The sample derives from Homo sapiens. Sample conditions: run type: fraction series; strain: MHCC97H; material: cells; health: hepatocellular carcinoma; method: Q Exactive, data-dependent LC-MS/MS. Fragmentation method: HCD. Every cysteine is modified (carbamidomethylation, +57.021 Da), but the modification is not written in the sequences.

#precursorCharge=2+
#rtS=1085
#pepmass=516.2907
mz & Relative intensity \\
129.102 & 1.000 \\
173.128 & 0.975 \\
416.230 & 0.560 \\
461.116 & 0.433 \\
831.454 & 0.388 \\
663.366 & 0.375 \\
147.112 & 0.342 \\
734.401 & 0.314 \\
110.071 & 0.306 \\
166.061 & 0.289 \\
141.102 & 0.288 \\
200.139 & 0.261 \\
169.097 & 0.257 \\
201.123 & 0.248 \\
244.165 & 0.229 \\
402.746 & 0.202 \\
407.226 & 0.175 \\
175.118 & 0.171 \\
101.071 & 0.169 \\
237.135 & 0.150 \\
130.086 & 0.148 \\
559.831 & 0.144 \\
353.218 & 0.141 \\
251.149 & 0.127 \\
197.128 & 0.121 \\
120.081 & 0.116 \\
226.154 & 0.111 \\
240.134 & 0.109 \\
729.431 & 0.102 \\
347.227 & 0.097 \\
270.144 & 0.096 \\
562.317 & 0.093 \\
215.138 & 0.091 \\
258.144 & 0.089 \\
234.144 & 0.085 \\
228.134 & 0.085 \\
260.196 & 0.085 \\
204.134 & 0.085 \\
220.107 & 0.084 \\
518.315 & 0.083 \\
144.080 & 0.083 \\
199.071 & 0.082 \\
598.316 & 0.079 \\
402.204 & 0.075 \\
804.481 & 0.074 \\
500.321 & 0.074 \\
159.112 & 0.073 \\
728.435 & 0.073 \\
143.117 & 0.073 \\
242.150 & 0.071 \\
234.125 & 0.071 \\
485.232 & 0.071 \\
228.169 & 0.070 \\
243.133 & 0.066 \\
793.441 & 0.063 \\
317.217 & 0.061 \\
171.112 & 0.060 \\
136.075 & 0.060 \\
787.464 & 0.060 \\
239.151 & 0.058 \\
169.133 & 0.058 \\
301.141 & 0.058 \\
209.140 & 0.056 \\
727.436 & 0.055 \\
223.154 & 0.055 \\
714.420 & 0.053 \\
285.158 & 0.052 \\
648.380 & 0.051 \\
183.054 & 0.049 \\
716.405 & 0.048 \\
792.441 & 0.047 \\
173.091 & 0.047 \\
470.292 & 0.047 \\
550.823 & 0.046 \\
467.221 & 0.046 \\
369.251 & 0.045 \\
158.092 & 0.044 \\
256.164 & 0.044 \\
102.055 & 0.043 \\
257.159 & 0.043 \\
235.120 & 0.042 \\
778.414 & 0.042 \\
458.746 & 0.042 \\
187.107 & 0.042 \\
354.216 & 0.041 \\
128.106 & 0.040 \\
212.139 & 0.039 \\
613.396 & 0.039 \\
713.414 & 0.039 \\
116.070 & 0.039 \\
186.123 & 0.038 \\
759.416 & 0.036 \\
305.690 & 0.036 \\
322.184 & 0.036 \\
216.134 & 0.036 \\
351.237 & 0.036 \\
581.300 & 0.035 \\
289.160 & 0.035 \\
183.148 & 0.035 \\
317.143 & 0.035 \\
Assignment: TVPATSQLSK (confidence 0.99)
Precursor error: +0.9 ppm
Share of listed intensity explained: 43%
Backbone bonds with an ion: 7 of 9
From protein: YEATS domain-containing protein 2 (YEATS2, Q9ULM3)
Protein positions: 931-940
Measured neutral mass: 1030.567 Da
Residues the ladder does not order: T1-V2, S6-Q7
Peaks accounted for: y1 147.112, y2 234.144, y3 347.227, y5 562.317, y6 663.366, y7 734.401, y8 831.454, y8^2+ 416.230, b2 201.123, y1-H2O 129.102, y1-NH3 130.086, y2-H2O 216.134, y8-H2O^2+ 407.226, a2 173.128, int. PAT 270.144, int. TSQ 317.143, int. PATSQ 485.232, int. PATSQL 598.316, immonium Q 101.071